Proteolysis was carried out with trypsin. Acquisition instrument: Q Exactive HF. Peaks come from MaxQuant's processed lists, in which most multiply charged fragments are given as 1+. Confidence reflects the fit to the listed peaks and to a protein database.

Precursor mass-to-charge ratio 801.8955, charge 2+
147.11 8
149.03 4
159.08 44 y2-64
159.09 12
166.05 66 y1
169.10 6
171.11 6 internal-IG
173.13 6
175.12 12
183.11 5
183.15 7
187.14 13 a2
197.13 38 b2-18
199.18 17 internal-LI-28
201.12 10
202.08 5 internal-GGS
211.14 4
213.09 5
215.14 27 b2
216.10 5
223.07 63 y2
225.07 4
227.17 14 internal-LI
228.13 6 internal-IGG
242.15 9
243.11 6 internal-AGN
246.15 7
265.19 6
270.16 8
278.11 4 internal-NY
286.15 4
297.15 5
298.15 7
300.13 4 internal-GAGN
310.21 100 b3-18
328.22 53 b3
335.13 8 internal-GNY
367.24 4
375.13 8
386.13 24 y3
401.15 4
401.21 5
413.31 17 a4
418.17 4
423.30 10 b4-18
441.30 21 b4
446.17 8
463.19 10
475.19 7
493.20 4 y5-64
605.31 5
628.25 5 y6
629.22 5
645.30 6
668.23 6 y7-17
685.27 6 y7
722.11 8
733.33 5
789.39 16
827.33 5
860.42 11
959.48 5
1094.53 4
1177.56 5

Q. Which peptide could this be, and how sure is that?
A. ITLIIGGSYGAGNYGM(ox)
Match probability: 99%

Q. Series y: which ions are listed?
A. y1, y2, y3, y6 and y7.